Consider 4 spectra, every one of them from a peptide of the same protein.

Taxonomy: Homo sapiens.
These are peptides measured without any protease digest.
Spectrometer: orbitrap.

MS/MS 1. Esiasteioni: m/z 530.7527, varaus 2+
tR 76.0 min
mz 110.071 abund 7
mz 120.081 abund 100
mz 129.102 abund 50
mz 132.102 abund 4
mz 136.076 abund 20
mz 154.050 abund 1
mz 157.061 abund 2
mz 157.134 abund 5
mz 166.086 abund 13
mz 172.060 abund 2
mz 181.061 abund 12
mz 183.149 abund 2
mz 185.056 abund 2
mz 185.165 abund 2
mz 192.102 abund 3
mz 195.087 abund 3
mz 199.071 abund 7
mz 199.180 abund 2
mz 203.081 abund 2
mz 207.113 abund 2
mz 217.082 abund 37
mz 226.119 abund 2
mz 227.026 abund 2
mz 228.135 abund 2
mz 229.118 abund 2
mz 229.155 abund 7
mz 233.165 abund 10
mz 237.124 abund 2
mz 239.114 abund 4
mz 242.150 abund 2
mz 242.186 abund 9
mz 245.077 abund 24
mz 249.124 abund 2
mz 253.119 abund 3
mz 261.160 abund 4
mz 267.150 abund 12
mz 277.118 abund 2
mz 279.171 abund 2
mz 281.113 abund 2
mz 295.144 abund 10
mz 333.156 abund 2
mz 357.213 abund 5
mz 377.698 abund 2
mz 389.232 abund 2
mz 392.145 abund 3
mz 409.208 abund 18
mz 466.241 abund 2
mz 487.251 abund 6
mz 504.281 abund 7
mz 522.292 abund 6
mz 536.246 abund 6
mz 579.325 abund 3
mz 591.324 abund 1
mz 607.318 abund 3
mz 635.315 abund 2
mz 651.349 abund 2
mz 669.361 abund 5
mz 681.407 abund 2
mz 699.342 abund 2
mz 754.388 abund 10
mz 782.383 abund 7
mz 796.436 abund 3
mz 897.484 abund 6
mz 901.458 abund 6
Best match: DEFFLKDF
Confidence in the match: secure
Matched peaks: 120.081: immonium F | 166.086: y1 | 217.082: a2 | 233.165: int. FL-CO | 242.186: int. LK | 245.077: b2 | 249.124: int. EF-CO | 261.160: int. FL | 267.150: int. FF-CO | 277.118: int. EF | 281.113: y2 | 295.144: int. FF | 357.213: int. LKD | 392.145: b3 | 409.208: y3 | 504.281: y4-H2O | 522.292: y4 | 651.349: y5-H2O | 669.361: y5

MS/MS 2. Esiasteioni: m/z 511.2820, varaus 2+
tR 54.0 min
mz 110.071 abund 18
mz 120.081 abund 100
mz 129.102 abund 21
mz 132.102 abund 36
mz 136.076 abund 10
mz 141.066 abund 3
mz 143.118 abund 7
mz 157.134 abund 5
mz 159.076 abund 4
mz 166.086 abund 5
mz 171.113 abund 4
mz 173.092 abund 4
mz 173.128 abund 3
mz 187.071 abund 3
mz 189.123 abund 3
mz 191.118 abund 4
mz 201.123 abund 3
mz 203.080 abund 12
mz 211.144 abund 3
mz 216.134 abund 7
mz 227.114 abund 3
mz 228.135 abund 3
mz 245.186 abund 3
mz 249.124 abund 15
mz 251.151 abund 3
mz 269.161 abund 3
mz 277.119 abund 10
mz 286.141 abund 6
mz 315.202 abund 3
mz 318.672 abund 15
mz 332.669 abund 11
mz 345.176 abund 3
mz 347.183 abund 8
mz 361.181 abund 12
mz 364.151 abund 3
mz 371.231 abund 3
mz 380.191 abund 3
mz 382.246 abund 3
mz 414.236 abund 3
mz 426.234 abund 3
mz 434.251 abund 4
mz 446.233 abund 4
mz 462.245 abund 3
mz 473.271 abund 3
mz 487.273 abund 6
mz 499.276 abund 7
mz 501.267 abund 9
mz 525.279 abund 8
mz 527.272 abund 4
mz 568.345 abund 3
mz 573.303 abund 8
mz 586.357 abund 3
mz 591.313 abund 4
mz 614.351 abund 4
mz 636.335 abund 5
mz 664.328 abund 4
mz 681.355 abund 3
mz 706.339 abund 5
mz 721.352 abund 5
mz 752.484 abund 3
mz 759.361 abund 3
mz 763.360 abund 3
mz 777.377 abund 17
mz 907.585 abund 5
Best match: FESKVDAIL
Confidence in the match: secure
Matched peaks: 120.081: immonium F | 132.102: y1 | 159.076: int. DA-CO | 187.071: int. DA | 216.134: int. SK | 245.186: y2 | 249.124: a2 | 277.119: b2 | 286.141: int. VDA | 315.202: int. SKV | 345.176: int. ESK | 364.151: b3 | 380.191: b7-H2O²⁺ | 414.236: int. KVDA | 573.303: b5-H2O | 591.313: b5 | 706.339: b6 | 759.361: b7-H2O | 777.377: b7

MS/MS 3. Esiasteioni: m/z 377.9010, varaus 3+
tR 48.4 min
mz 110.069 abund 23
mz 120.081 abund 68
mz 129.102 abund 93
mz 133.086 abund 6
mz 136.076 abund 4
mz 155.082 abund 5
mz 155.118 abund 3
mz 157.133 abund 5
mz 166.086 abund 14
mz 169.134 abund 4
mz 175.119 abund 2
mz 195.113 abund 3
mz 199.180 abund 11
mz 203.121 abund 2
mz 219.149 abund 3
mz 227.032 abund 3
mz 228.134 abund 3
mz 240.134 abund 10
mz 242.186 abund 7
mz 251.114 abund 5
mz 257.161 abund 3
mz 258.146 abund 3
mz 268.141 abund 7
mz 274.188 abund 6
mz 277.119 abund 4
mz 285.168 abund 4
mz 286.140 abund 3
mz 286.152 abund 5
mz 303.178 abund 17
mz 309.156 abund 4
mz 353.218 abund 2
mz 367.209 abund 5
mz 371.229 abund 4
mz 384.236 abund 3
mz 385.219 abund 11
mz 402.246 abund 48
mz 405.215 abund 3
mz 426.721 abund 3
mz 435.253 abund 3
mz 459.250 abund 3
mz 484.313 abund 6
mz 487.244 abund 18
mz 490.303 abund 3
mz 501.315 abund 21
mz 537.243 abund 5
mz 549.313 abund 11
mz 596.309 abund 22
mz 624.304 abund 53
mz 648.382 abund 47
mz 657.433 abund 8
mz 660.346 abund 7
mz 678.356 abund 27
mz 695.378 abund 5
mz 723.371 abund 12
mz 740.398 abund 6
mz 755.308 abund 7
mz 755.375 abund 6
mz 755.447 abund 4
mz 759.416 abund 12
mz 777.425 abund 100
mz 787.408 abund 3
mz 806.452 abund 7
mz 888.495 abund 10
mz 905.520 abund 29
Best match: LLKEFVQRV
Confidence in the match: secure
Matched peaks: 120.081: immonium F | 169.134: b3-H2O²⁺ | 199.180: a2 | 228.134: int. VQ | 240.134: int. KE-H2O | 242.186: int. LK | 257.161: y2-NH3 | 258.146: int. KE | 274.188: y2 | 277.119: int. EF | 285.168: int. QR | 353.218: int. LKE-H2O | 371.229: int. LKE | 384.236: y3-H2O | 385.219: y3-NH3 | 402.246: y3 | 405.215: int. KEF | 484.313: b4 | 501.315: y4 | 648.382: y5 | 759.416: y6-H2O | 777.425: y6 | 888.495: y7-NH3 | 905.520: y7

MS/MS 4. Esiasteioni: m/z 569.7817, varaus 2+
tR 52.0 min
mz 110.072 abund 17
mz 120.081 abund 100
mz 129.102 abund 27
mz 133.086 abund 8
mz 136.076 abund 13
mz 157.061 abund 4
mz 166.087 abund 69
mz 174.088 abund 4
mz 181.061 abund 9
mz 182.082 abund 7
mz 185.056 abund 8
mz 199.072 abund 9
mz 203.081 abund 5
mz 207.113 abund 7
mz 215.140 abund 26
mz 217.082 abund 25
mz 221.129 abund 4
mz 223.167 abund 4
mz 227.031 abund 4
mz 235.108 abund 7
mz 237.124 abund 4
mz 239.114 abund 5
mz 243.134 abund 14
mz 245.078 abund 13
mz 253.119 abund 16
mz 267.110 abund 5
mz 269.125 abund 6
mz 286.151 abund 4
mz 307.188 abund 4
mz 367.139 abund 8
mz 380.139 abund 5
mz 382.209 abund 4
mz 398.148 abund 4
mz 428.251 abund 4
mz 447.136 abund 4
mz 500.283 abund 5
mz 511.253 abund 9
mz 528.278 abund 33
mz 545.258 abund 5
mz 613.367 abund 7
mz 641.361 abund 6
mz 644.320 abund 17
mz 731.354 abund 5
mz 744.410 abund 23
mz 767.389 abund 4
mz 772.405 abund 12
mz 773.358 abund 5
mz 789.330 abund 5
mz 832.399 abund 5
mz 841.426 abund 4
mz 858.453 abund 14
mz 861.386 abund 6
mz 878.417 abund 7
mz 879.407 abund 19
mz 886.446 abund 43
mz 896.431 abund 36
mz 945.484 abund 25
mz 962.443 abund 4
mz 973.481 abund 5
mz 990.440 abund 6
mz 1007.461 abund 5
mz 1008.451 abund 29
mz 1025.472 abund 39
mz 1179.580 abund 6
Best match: IEERIMNSF
Confidence in the match: secure
Matched peaks: 120.081: immonium F | 166.087: y1 | 215.140: a2 | 235.108: y2-H2O | 243.134: b2 | 253.119: y2 | 286.151: int. ER | 500.283: a4 | 511.253: b4-NH3 | 528.278: b4 | 613.367: a5 | 641.361: b5 | 744.410: a6 | 767.389: y6 | 772.405: b6 | 858.453: a7 | 878.417: y7-H2O | 879.407: y7-NH3 | 886.446: b7 | 896.431: y7 | 945.484: a8 | 973.481: b8 | 1007.461: y8-H2O | 1008.451: y8-NH3 | 1025.472: y8

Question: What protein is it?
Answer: Collagen alpha-3(VI) chain (COL6A3, P12111).